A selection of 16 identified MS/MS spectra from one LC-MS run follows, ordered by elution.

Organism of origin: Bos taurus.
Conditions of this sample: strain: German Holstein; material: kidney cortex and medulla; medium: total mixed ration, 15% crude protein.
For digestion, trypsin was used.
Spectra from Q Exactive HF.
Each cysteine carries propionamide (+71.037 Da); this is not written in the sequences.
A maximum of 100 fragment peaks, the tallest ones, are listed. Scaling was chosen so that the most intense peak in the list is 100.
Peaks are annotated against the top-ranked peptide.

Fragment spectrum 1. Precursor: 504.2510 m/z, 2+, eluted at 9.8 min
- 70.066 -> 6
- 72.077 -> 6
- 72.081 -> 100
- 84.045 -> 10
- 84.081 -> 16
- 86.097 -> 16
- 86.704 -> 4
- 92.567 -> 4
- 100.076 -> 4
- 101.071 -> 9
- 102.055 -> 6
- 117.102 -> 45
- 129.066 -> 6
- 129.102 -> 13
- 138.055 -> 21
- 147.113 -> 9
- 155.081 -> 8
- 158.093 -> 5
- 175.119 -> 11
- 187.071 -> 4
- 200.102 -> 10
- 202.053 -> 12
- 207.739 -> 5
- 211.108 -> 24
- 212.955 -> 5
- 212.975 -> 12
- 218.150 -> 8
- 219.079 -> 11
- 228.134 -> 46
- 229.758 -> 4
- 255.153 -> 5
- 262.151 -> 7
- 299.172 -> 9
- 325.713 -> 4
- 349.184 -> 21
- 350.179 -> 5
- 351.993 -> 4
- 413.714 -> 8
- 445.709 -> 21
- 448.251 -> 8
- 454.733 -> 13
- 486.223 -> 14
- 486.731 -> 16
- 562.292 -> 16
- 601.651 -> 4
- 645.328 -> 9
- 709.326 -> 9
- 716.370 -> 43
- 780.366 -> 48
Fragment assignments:
175.119  y_1 +R
262.151  y_2 +S
349.184  y_3 +S
448.251  y_4 +V
562.292  y_5 +N
709.326  y_6 +M(ox)
780.366  y_7 +A
228.134  b_2 +VQ
299.172  b_3 +A
158.093  y_1-NH3
645.328  y_6-CH4SO
716.370  y_7-CH4SO
445.709  y_8-H2O++
211.108  b_2-NH3
200.102  int. QA
219.079  int. AM(ox)
72.081  imm(V)
84.045  imm(Q-NH3)
101.071  imm(Q)
Ranked matches:
1) VQAM(ox)NVSSR 99%
Source protein: EF-hand domain-containing protein D2 (EFHD2, A5D7A0)
Protein positions: 200-208
Protein's organism: Bos taurus

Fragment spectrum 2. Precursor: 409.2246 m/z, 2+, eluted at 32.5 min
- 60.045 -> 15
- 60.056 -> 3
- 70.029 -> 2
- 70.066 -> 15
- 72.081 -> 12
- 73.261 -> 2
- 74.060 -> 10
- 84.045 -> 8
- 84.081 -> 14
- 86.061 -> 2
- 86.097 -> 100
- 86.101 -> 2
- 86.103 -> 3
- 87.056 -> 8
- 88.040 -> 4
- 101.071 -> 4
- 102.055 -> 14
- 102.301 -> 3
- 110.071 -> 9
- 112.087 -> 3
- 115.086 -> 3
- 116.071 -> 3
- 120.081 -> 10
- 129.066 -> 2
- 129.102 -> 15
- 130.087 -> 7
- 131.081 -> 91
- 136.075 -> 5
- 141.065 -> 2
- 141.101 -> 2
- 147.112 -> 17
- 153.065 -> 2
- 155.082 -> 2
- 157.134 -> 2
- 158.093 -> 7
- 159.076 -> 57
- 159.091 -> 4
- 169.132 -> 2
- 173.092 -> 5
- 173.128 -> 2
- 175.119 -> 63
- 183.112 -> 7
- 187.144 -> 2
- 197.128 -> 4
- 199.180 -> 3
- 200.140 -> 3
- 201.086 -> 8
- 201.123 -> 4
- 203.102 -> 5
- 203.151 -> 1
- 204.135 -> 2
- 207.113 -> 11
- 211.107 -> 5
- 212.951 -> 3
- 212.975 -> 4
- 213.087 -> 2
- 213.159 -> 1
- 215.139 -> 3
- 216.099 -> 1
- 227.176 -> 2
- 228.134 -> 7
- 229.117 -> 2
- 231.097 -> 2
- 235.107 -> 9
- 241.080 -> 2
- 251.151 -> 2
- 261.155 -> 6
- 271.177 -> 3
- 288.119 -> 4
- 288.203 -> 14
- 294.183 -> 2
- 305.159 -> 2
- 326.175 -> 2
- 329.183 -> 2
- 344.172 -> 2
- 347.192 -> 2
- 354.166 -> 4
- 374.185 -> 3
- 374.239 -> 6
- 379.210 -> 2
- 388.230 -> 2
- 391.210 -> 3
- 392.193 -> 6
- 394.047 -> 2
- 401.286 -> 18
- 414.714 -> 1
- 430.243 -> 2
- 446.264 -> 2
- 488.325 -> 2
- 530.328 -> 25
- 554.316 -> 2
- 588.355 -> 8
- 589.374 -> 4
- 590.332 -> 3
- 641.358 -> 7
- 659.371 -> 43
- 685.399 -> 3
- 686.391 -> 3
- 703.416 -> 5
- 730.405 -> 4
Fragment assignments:
175.119  y_1 +R
288.203  y_2 +L
401.286  y_3 +L
530.328  y_4 +E
659.371  y_5 +E
730.405  y_6 +A
159.076  b_2 +SA
288.119  b_3 +E
158.093  y_1-NH3
271.177  y_2-NH3
641.358  y_5-H2O
141.065  b_2-H2O
60.045  a_1
131.081  a_2
173.092  int. AE-CO
199.180  int. LL-CO
201.086  int. AE
227.176  int. LL
84.045  imm(E-H2O)
86.097  imm(L/I)
102.055  imm(E)
112.087  imm(R-NH3)
Ranked matches:
1) SAEELLR 99%
Source protein: Carboxylic ester hydrolase (CES3, F1MI11)
Protein positions: 326-332
Protein's organism: Bos taurus

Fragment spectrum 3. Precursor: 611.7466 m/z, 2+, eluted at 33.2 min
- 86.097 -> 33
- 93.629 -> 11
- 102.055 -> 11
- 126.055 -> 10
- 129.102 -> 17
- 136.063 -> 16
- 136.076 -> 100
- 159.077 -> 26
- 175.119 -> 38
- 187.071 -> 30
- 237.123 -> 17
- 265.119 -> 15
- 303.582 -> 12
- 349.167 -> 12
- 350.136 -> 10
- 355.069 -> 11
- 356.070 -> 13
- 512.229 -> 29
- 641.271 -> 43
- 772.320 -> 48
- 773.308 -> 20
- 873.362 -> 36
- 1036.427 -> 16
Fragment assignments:
175.119  y_1 +R
349.167  y_2 +C
512.229  y_3 +Y
641.271  y_4 +E
772.320  y_5 +M
873.362  y_6 +T
1036.427  y_7 +Y
187.071  b_2 +GE
350.136  b_3 +Y
159.077  a_2
237.123  int. YT-CO
265.119  int. YT
102.055  imm(E)
136.076  imm(Y)
Ranked matches:
1) GEYTMEYCR 99%
Source protein: Elongation factor G, mitochondrial (GFM1, A0AAA9TGR1)
Protein positions: 719-727
Protein's organism: Bos taurus

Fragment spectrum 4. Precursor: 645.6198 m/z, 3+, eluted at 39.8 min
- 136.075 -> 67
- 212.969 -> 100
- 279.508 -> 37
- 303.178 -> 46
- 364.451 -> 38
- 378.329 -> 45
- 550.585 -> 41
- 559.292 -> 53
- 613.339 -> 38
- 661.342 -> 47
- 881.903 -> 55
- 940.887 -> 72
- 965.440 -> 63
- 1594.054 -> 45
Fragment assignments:
303.178  y_3 +GAR
559.292  y_5 +QQ
965.440  y_8 +YNE
881.903  y_14++
136.075  imm(Y)
Ranked matches:
1) GDPECHLFYNEQQGAR 90%
Source protein: Insulin-like growth factor-binding protein 2 (IGFBP2, P13384)
Protein positions: 294-309
Protein's organism: Bos taurus

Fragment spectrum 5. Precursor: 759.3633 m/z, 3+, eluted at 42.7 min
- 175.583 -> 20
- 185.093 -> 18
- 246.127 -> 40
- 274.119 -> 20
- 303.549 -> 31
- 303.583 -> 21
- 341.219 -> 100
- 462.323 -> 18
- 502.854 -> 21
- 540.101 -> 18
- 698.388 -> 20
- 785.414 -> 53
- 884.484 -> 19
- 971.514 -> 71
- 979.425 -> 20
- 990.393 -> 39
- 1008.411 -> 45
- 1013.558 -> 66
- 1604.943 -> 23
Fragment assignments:
341.219  y_3 +PPK
698.388  y_6 +TQQ
785.414  y_7 +S
884.484  y_8 +V
971.514  y_9 +S
1008.411  b_9
990.393  b_9-H2O
185.093  int. PS
Ranked matches:
1) M(ox)ETTHSFGTPSISVSTQQPPK 90%
Source protein: LIM domain containing preferred translocation partner in lipoma (LPP, E1BMD6)
Protein positions: 23-43
Protein's organism: Bos taurus

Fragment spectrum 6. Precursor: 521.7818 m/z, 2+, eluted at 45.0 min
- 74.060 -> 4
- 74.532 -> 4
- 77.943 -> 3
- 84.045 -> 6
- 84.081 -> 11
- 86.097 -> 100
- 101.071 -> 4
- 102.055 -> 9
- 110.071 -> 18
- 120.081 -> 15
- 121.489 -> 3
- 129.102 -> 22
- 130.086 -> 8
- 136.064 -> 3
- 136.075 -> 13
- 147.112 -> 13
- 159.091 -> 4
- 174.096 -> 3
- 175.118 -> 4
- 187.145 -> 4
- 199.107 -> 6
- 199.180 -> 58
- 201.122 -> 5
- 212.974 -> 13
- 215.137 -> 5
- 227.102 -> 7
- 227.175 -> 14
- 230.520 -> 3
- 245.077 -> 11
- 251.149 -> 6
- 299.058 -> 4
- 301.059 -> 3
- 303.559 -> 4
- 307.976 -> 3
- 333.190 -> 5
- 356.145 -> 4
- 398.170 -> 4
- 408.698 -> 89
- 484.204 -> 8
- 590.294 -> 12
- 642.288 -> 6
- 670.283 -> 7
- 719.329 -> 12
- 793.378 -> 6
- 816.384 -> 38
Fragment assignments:
147.112  y_1 +K
333.190  y_2 +W
590.294  y_4 +EQ
719.329  y_5 +E
816.384  y_6 +P
408.698  y_6++
227.175  b_2 +LL
129.102  y_1-H2O
130.086  y_1-NH3
199.180  a_2
199.107  int. PE-CO
227.102  int. PE
356.145  int. PEE
484.204  int. PEEQ
670.283  int. PEEQW
84.045  imm(E-H2O)
84.081  imm(K-NH3)
86.097  imm(L/I)
101.071  imm(Q)
102.055  imm(E)
159.091  imm(W)
Ranked matches:
1) LLPEEQWK 99%
Source protein: DIS3-like exonuclease 2 (DIS3L2, E1B7R0)
Protein positions: 115-122
Protein's organism: Bos taurus

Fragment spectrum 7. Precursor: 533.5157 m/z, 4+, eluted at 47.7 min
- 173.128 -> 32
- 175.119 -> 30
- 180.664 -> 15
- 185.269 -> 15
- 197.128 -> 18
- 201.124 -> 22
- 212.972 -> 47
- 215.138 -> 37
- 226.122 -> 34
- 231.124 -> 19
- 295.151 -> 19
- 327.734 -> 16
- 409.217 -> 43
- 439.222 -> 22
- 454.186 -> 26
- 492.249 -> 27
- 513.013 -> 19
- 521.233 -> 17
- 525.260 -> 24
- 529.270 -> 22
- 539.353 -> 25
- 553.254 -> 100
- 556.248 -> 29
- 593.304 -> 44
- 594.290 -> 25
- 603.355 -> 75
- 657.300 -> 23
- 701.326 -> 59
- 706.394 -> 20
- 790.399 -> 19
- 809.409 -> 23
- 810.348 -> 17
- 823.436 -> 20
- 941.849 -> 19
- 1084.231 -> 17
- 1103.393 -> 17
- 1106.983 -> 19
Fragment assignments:
175.119  y_1 +R
409.217  y_3 +FS
556.248  y_4 +M(ox)
657.300  y_5 +T
454.186  b_5
553.254  b_6 +V
492.249  b_15+++
593.304  y_5-CH4SO
525.260  a_6
Ranked matches:
1) GAGHMVPTDKPQAALTM(ox)FSR 90%

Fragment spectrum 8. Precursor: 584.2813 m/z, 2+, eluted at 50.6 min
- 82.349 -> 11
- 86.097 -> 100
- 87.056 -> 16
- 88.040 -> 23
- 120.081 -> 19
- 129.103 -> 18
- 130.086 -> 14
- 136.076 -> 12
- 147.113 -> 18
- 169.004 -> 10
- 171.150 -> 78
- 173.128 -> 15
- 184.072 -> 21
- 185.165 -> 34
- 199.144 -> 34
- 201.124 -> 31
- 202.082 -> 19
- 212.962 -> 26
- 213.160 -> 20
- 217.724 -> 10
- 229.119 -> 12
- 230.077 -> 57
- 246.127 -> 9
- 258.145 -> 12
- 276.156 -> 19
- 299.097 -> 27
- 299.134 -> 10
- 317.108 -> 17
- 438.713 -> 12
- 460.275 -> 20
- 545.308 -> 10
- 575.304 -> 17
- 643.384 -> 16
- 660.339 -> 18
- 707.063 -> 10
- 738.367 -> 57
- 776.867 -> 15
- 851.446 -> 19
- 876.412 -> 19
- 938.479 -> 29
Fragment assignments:
147.113  y_1 +K
276.156  y_2 +E
460.275  y_4 +AL
575.304  y_5 +D
738.367  y_6 +Y
851.446  y_7 +I
938.479  y_8 +S
230.077  b_2 +ND
317.108  b_3 +S
129.103  y_1-H2O
130.086  y_1-NH3
258.145  y_2-H2O
299.097  b_3-H2O
87.056  a_1
202.082  a_2
173.128  int. SI-CO
201.124  int. SI
86.097  imm(L/I)
88.040  imm(D)
136.076  imm(Y)
Ranked matches:
1) NDSIYDALEK 99%
Source protein: Bis(5'-adenosyl)-triphosphatase (FHIT, Q1KZG4)
Protein positions: 110-119
Protein's organism: Bos taurus

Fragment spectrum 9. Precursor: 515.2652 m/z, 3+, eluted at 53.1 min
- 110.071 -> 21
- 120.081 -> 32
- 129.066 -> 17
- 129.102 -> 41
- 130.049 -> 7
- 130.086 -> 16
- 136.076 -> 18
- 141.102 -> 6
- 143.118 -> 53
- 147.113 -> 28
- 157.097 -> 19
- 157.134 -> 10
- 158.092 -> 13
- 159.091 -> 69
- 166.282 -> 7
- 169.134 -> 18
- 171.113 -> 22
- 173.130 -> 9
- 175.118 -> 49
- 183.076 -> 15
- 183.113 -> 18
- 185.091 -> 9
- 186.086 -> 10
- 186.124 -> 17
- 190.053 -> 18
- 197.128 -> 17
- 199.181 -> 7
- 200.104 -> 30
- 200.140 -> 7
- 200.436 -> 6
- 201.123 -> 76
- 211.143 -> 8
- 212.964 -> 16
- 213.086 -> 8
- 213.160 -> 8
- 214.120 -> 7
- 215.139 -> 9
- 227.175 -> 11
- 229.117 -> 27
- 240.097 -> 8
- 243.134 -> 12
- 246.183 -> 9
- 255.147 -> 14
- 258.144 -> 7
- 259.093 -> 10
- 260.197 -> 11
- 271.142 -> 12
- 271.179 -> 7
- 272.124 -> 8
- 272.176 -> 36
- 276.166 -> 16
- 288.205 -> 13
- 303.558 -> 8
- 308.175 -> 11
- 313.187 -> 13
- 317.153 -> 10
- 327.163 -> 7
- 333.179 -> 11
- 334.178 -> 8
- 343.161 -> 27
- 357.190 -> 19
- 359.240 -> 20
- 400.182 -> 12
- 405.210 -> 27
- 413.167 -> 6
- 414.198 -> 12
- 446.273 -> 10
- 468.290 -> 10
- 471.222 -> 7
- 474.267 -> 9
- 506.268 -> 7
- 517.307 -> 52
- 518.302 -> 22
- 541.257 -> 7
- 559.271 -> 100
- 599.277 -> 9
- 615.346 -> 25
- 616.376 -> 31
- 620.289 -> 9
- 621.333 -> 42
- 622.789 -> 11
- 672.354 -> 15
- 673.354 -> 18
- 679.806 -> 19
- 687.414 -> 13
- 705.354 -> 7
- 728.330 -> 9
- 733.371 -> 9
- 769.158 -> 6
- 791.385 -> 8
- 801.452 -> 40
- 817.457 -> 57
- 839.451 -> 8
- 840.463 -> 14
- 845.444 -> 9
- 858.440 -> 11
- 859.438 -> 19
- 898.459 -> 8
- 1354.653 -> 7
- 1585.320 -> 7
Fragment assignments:
175.118  y_1 +R
288.205  y_2 +L
359.240  y_3 +A
474.267  y_4 +D
621.333  y_5 +F
817.457  y_7 +PV
200.104  b_2 +AQ
271.142  b_3 +A
400.182  b_4 +E
471.222  b_5 +A
599.277  b_6 +Q
158.092  y_1-NH3
271.179  y_2-NH3
183.076  b_2-NH3
120.081  imm(F)
Ranked matches:
1) AQAEAQQPVFDALR 99%
Source protein: Plectin (PLEC, A0A3Q1MRS3)
Protein positions: 1304-1317
Protein's organism: Bos taurus

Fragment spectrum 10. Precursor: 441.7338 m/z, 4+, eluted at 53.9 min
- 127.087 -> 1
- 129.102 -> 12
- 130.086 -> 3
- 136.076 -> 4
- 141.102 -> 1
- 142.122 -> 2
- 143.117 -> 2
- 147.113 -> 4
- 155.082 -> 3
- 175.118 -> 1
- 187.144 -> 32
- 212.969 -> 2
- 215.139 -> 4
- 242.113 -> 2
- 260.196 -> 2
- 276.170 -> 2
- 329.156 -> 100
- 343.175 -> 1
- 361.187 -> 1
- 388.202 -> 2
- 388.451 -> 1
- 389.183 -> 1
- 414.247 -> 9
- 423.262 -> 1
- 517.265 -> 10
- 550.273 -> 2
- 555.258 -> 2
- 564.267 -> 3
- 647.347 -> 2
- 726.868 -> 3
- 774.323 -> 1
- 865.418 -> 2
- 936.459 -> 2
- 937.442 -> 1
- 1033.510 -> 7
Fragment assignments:
147.113  y_1 +K
260.196  y_2 +L
423.262  y_3 +Y
647.347  y_5 +SH
865.418  y_7 +SM
936.459  y_8 +A
1033.510  y_9 +P
517.265  y_9++
726.868  y_13++
388.202  y_14++++ +P
215.139  b_2 +TI
129.102  y_1-H2O
130.086  y_1-NH3
187.144  a_2
242.113  int. PGS
389.183  int. PGSF
136.076  imm(Y)
388.451  y_14++++ M+1
Ranked matches:
1) TIPGSFKPASMSHYLK 99%
Source protein: Flavin-containing monooxygenase (FMO4, G5E5J8)
Protein positions: 504-519
Protein's organism: Bos taurus

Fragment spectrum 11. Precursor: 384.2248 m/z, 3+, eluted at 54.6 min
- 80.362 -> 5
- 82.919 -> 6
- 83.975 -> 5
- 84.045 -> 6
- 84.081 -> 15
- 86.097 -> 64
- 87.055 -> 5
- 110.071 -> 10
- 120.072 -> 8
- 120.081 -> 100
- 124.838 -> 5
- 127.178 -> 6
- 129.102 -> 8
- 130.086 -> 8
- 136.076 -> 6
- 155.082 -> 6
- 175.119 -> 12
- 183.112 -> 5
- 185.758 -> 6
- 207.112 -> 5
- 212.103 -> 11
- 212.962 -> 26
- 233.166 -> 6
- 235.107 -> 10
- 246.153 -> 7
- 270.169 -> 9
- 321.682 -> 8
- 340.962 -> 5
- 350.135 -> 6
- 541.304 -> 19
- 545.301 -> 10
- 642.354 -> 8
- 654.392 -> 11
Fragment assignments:
175.119  y_1 +R
246.153  y_2 +A
545.301  y_5 +GLE
642.354  y_6 +P
321.682  y_6++
84.045  imm(E-H2O)
86.097  imm(L/I)
87.055  imm(N)
Ranked matches:
1) LALPNPGLEAR 90%
Source protein: Transporter (SLC6A19, G5E6L1)
Protein positions: 4-14
Protein's organism: Bos taurus

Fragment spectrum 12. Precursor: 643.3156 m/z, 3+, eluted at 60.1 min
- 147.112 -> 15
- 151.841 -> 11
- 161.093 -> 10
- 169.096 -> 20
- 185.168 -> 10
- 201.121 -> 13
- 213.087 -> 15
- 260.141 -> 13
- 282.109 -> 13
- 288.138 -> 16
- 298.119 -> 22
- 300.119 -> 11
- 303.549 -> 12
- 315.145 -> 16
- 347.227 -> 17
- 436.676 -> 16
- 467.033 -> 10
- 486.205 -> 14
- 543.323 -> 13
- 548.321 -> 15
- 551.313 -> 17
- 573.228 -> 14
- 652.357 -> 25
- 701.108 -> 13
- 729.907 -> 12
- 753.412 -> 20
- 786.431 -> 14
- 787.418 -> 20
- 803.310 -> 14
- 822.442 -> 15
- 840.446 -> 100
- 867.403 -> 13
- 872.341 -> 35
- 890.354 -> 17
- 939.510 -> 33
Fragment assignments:
147.112  y_1 +K
347.227  y_3 +SI
551.313  y_5 +GF
652.357  y_6 +T
753.412  y_7 +T
840.446  y_8 +S
939.510  y_9 +V
288.138  b_2 +LC
803.310  b_7
890.354  b_8 +S
822.442  y_8-H2O
486.205  b_4-H2O
573.228  b_5-H2O
872.341  b_8-H2O
260.141  a_2
201.121  int. SI
213.087  int. PD
282.109  int. SPD-H2O
300.119  int. SPD
Ranked matches:
1) LCSESPDSVVSTTGFSIK 99%
Source protein: ADP-ribosylation factor-like protein 15 (ARL15, Q5EA19)
Protein positions: 52-69
Protein's organism: Bos taurus

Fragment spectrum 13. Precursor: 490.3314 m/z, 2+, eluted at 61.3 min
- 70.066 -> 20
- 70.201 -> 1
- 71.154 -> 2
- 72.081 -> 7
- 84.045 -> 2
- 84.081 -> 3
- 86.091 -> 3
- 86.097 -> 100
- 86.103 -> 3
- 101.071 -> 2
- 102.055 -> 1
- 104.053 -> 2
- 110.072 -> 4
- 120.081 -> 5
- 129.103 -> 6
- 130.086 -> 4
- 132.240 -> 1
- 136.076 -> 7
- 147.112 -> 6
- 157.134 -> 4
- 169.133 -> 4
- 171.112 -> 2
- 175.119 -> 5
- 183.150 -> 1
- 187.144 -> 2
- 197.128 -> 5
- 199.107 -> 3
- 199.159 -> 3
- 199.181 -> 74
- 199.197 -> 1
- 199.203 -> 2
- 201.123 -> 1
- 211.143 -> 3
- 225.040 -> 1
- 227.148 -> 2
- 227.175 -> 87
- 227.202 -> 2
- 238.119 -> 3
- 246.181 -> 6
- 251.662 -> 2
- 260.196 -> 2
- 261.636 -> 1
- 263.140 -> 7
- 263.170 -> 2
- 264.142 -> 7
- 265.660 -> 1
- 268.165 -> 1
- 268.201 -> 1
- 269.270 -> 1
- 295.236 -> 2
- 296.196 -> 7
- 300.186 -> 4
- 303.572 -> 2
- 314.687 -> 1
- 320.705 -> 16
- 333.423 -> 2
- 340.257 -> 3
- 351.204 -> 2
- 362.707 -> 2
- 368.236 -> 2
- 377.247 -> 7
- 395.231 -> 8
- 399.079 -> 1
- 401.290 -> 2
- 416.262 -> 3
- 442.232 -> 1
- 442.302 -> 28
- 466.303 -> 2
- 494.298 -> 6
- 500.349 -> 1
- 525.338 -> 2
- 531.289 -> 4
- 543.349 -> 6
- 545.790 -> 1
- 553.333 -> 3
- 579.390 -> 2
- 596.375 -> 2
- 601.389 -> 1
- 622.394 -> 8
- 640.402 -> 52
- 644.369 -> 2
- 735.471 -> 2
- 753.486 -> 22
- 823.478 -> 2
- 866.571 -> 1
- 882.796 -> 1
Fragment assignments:
147.112  y_1 +K
246.181  y_2 +V
442.302  y_4 +PV
543.349  y_5 +T
640.402  y_6 +P
320.705  y_6++
753.486  y_7 +L
377.247  y_7++
866.571  y_8 +L
227.175  b_2 +LL
340.257  b_3 +L
129.103  y_1-H2O
130.086  y_1-NH3
525.338  y_5-H2O
263.170  y_5-H2O++
622.394  y_6-H2O
735.471  y_7-H2O
199.181  a_2
169.133  int. PV-CO
171.112  int. PT-CO
183.150  int. LP-CO
197.128  int. PV
199.107  int. PT
211.143  int. LP
296.196  int. PVV
395.231  int. PTPV
494.298  int. PTPVV
70.066  imm(P)
72.081  imm(V)
84.081  imm(K-NH3)
86.097  imm(L/I)
Ranked matches:
1) LLLPTPVVK 99%
Source protein: Cell division cycle and apoptosis regulator protein 1 (CCAR1, Q17R04)
Protein positions: 1003-1011
Protein's organism: Bos taurus
Probable second peptide in the scan: LYRPPPVLDALGR (3+), giving y_1 175.119, y_4 416.262, y_5 531.289, y_6 644.369, b_7 823.478

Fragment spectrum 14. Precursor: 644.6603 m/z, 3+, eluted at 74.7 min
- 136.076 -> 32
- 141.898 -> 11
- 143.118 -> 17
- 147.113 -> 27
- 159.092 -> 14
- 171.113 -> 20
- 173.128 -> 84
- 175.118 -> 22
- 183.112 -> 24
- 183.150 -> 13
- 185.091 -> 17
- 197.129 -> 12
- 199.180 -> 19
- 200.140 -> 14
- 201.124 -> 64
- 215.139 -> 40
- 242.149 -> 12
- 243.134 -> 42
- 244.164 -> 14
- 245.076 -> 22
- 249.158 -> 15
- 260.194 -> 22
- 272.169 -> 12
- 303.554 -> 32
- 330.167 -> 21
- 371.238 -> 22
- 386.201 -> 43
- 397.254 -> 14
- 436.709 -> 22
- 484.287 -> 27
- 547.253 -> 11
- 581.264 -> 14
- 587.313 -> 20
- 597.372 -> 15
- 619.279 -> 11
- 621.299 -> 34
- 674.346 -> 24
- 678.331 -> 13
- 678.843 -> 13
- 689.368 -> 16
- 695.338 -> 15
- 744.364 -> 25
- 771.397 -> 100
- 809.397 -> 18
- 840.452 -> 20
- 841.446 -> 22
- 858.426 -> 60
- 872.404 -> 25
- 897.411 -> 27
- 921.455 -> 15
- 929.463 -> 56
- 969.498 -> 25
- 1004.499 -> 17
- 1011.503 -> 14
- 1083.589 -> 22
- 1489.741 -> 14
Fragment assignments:
175.118  y_1 +R
272.169  y_2 +P
371.238  y_3 +V
587.313  y_5 +SE
674.346  y_6 +S
771.397  y_7 +P
386.201  y_7++
858.426  y_8 +S
929.463  y_9 +A
872.404  b_8-H2O
200.140  a_2
Ranked matches:
1) QVDEFLASIASPSSEVPR 99%
Source protein: Inositol hexakisphosphate and diphosphoinositol-pentakisphosphate kinase (PPIP5K2, A0A3Q1M2A3)
Protein positions: 1185-1202
Protein's organism: Bos taurus

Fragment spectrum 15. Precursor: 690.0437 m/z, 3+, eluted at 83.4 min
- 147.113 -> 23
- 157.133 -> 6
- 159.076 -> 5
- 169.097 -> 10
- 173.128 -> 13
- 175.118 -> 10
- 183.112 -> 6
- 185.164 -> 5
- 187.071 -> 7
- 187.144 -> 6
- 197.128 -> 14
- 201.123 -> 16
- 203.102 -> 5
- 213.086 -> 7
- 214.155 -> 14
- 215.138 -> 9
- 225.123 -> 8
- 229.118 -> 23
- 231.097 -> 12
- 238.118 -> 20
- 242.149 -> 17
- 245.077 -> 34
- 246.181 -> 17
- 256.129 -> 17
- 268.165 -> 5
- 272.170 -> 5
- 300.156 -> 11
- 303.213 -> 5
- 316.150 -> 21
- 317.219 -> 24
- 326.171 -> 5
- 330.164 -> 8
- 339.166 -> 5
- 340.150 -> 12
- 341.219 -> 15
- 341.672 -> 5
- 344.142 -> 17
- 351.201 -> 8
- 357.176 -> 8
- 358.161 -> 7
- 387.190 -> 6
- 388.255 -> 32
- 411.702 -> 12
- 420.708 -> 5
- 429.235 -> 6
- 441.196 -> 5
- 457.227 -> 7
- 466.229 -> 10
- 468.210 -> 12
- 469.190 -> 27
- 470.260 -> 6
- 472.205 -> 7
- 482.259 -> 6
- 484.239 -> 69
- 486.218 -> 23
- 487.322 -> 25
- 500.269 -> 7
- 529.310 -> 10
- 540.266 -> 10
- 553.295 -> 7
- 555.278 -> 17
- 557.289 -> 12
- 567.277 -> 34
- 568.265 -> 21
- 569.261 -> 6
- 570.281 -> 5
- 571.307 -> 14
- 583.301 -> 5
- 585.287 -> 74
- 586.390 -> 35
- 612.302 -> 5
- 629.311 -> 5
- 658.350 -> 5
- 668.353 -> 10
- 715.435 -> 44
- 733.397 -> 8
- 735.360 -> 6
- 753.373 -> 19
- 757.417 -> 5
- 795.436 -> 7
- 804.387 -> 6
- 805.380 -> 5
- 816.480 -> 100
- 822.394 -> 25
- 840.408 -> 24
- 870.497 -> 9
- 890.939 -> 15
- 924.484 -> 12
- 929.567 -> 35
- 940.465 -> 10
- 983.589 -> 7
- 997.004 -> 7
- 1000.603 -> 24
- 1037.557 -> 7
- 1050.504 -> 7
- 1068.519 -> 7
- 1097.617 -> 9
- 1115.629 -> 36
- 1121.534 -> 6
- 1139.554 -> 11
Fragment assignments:
147.113  y_1 +K
246.181  y_2 +V
317.219  y_3 +A
388.255  y_4 +A
487.322  y_5 +V
586.390  y_6 +V
715.435  y_7 +E
816.480  y_8 +T
929.567  y_9 +L
1000.603  y_10 +A
1115.629  y_11 +D
242.149  b_2 +QL
357.176  b_3 +D
486.218  b_4 +E
585.287  b_5 +V
753.373  b_7 +PA
840.408  b_8 +S
1068.519  b_10 +ID
1139.554  b_11 +A
1097.617  y_11-H2O
225.123  b_2-NH3
339.166  b_3-H2O
340.150  b_3-NH3
468.210  b_4-H2O
469.190  b_4-NH3
567.277  b_5-H2O
568.265  b_5-NH3
735.360  b_7-H2O
822.394  b_8-H2O
1050.504  b_10-H2O
1121.534  b_11-H2O
214.155  a_2
557.289  a_5
159.076  int. AS
169.097  int. PA
173.128  int. SI-CO
183.112  int. SI-H2O
187.071  int. DA
187.144  int. LT-CO
197.128  int. VP
201.123  int. SI
203.102  int. TE-CO
213.086  int. TE-H2O
215.138  int. LT
229.118  int. LD
231.097  int. TE
238.118  int. PAS-H2O
245.077  int. DE
256.129  int. PAS
268.165  int. VPA
300.156  int. IDA
316.150  int. SID
326.171  int. EVP
330.164  int. TEV
341.219  int. VVAA
344.142  int. DEV
358.161  int. LDE
429.235  int. TEVV
441.196  int. DEVP
457.227  int. LDEV
484.239  int. PASID
555.278  int. PASIDA
Ranked matches:
1) QLDEVPASIDALTEVVAAVK 99%
Source protein: 2-Hydroxyacid oxidase 2 (HAO2, Q3ZBW2)
Protein positions: 252-271
Protein's organism: Bos taurus

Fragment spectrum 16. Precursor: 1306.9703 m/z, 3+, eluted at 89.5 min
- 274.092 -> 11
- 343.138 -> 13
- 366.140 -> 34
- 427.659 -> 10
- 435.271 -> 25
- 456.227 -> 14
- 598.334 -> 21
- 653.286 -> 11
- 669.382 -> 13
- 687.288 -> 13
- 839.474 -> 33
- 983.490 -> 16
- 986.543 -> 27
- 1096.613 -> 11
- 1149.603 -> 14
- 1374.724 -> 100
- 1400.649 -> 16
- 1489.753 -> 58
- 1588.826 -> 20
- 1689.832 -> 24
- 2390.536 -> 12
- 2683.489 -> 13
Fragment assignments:
435.271  y_3 +LFR
598.334  y_4 +Y
669.382  y_5 +A
839.474  y_7 +GL
986.543  y_8 +F
1149.603  y_9 +Y
1374.724  y_11 +PQ
1489.753  y_12 +D
1588.826  y_13 +V
1689.832  y_14 +T
343.138  b_3 +NNN
456.227  b_4 +I
983.490  b_9
653.286  b_6-NH3
Ranked matches:
1) NNNIDVAIESIENMLTSENQTVDPQYFGLAYLFR 90%
Source protein: Leucine-rich PPR motif-containing protein, mitochondrial (LRPPRC, A0AAA9SR44)
Protein positions: 1200-1233
Protein's organism: Bos taurus